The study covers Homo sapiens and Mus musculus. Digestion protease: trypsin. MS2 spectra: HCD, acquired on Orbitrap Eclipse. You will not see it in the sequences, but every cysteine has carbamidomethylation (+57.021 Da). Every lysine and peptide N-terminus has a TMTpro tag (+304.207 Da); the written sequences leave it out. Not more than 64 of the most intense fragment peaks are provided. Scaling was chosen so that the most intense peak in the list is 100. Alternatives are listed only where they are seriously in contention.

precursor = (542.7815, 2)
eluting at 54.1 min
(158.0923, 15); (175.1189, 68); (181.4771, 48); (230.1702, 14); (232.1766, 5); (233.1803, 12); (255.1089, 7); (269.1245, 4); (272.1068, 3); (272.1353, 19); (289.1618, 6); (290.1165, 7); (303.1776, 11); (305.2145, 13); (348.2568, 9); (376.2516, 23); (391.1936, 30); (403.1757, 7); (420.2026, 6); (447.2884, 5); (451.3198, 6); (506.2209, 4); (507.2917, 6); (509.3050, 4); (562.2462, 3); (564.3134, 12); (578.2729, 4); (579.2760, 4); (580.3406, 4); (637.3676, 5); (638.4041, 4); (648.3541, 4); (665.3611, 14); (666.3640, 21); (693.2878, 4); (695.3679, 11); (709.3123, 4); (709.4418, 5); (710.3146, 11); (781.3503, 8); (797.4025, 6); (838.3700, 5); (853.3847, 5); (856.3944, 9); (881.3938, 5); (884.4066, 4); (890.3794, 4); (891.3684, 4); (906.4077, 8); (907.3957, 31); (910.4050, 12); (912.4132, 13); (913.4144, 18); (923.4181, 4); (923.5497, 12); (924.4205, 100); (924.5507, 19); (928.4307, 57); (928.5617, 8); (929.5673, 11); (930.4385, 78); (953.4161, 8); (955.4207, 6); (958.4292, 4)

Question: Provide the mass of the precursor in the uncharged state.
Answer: 1083.548 Da; that is (m/z − 1.00728) times 2.

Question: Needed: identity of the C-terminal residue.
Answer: Residue: arginine (R).

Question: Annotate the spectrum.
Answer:
175.1189,y1
289.1618,y2
420.2026,y3
578.2729,y5
709.3123,y6
376.2516,b1
507.2917,b2
564.3134,b3
665.3611,b4
158.0923,y1-NH3
272.1353,y2-NH3
403.1757,y3-NH3
348.2568,a1
637.3676,a4
272.1068,internal MGT-H2O
290.1165,internal MGT
305.2145,tag ion

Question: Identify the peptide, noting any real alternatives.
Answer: AMGTMNR
Estimated confidence: 0.99

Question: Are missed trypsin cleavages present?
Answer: Zero.